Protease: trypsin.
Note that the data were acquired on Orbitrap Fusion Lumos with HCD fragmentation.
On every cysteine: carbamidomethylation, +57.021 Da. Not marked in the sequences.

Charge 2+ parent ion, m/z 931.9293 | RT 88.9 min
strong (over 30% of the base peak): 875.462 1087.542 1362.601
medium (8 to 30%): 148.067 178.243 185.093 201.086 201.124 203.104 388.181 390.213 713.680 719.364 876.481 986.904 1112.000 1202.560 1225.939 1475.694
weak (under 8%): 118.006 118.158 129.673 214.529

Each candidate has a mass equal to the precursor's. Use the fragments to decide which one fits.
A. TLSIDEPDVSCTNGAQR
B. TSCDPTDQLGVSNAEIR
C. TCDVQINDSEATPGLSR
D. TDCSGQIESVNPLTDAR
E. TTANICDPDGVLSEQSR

E

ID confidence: 0.99
Assignments:
- b2-18, 185.093
- int LS, 201.124
- b2, 203.104
- b4, 388.181
- y3, 390.213
- y6, 719.364
- y8, 875.462
- y10, 1087.542
- y11, 1202.560
- y12, 1362.601
- y13, 1475.694